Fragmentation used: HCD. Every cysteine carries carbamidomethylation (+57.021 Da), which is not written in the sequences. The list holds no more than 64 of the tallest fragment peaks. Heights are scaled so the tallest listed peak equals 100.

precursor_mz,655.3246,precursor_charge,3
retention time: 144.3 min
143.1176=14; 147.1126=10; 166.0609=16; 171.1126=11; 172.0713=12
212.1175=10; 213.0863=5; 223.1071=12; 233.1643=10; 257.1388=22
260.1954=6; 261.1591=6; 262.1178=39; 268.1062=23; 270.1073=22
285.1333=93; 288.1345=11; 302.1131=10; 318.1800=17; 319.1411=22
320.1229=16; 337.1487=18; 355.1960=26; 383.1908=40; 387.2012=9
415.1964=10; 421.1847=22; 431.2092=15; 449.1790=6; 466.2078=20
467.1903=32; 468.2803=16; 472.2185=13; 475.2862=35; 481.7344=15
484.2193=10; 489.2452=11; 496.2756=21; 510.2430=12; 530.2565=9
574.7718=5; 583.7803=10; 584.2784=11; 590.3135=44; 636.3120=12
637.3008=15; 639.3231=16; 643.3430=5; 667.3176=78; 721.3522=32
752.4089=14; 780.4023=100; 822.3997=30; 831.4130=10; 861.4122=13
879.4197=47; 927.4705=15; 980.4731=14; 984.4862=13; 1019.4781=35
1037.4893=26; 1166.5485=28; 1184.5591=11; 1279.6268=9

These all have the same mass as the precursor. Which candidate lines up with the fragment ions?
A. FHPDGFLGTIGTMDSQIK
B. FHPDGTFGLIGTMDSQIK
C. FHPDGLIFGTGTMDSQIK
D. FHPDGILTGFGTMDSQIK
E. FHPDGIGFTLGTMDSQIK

(C)
Series b and y, matched ions: 8 for A, 8 for B, 15 for C, 11 for D and 9 for E.

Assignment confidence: 99%
Assignments: 147.11 [y1+], 260.20 [y2+], 475.29 [y4+], 590.31 [y5+], 721.35 [y6+], 822.40 [y7+], 879.42 [y8+], 980.47 [y9+], 1037.49 [y10+], 1184.56 [y11+], 285.13 [b2+], 667.32 [b6+], 780.40 [b7+], 927.47 [b8+], 984.49 [b9+], 861.41 [y8-H2O+], 431.21 [y8-H2O++], 481.73 [y9-H2O++], 1019.48 [y10-H2O+], 510.24 [y10-H2O++], 1166.55 [y11-H2O+], 583.78 [y11-H2O++], 1279.63 [y12-H2O+], 831.41 [y16-H2O++], 257.14 [a2+], 639.32 [a6+], 752.41 [a7+], 143.12 [int. GL-CO], 171.11 [int. GL], 213.09 [int. PD], 233.16 [int. IF-CO], 261.16 [int. IF], 270.11 [int. PDG], 318.18 [int. IFG], 383.19 [int. PDGL], 496.28 [int. PDGLI], 643.34 [int. PDGLIF], 584.28 [y11-H2O++ iso1]